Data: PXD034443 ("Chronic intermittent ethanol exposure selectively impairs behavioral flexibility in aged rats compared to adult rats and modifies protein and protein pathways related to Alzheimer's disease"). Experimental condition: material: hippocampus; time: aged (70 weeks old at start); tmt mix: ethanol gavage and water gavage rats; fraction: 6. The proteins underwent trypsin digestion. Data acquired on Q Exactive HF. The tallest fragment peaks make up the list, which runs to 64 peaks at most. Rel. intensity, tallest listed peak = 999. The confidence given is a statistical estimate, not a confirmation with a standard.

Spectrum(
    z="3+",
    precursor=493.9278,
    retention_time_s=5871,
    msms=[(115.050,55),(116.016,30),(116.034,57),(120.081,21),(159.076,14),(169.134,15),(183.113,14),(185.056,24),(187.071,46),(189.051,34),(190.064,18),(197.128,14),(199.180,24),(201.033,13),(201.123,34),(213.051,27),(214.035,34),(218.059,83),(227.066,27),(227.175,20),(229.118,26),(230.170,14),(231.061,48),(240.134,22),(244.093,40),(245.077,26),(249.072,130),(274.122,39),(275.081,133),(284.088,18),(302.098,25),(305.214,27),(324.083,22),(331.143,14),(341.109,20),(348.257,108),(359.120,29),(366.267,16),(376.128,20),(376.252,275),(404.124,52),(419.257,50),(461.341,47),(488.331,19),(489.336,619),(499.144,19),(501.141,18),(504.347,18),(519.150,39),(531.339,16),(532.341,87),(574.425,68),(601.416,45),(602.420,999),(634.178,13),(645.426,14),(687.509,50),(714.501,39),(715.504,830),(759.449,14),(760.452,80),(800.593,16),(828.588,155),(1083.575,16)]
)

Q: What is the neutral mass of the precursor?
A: 1478.762 Da, found by subtracting 1.00728 from the m/z and multiplying the difference by 3.

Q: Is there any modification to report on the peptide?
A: Yes, the peptide has a TMTpro tag on the N-terminus and carbamidomethylation on C6.

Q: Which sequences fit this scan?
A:
* (+304.21)-ALLLLC(+57.02)GGEDD	99%

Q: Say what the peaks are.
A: 115.050 (GG internal); 116.034 (y1-H2O); 159.076 (GE-CO internal); 187.071 (GE internal); 190.064 (C(+57.02)G-CO internal); 199.180 (LL-CO internal); 218.059 (C(+57.02)G internal); 227.066 (ED-H2O internal); 227.175 (LL internal); 231.061 (y2-H2O); 244.093 (GGE internal); 245.077 (ED internal); 249.072 (y2); 274.122 (LC(+57.02) internal); 275.081 (C(+57.02)GG internal); 284.088 (GED-H2O internal); 302.098 (GED internal); 305.214 (intact tag); 331.143 (LC(+57.02)G internal); 348.257 (a1); 359.120 (GGED internal); 376.252 (b1); 404.124 (C(+57.02)GGE internal); 461.341 (a2); 489.336 (b2); 574.425 (a3); 602.420 (b3); 634.178 (y6-H2O); 687.509 (a4); 715.504 (b4); 800.593 (a5); 828.588 (b5)

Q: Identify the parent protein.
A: Annexin A5 (Anxa5, P14668), residues 309 to 319.